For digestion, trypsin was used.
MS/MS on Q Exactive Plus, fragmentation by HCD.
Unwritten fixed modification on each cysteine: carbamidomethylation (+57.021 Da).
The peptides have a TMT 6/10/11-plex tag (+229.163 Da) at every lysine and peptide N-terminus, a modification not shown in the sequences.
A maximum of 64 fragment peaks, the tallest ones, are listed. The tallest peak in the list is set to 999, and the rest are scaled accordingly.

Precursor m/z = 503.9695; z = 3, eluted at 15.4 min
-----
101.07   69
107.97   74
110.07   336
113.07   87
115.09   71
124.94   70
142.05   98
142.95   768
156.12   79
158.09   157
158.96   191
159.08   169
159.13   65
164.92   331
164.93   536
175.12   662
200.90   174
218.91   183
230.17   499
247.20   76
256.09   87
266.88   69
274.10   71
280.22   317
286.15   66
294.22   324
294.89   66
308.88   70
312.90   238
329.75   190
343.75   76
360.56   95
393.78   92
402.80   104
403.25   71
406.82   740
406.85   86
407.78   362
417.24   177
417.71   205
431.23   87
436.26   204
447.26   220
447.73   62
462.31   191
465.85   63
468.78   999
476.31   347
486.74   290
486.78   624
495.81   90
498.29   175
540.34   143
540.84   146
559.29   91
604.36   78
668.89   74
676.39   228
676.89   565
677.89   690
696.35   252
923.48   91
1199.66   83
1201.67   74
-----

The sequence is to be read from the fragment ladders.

A precursor at m/z 503.9695 with charge 3+ means a neutral mass of 1508.887 Da.

y series, read from the C-terminus, beginning at water plus a proton (19.018):
y1 175.12: +156.10 = R
y3 431.23: +256.11 = a gap consistent with Q + Q
y4 559.29: +128.06 = Q
y5 696.35: +137.06 = H
y7 923.48: +227.13 = a gap, perhaps A + R, or L/I + N, or Q + V
Remainder from the last y ion to MH+: 586.41 = K(+229.16) with the terminal +229.16

The steps fix K{227.13}HQ{256.11}R, where a mass stands for residues that they leave open.

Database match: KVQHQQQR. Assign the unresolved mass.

The gap of 227.13 is VQ, calculated 227.127.
The gap of 256.11 is QQ, calculated 256.117.
The peptide's calculated mass is 1508.894 Da.

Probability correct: 99%
Explained peaks: {"Q immonium": 101.07, "H immonium": 110.07, "y1-NH3+": 158.09, "y1+": 175.12, "tag ion": 230.17, "y2-NH3+": 286.15, "b1++": 294.22, "b2++": 343.75, "b3++": 407.78, "y3+": 431.23, "b4++": 476.31, "parent-NH3+++": 498.29, "b5++": 540.34, "b5++ 13C": 540.84, "y4+": 559.29, "b6++": 604.36, "y5+": 696.35, "y7+": 923.48}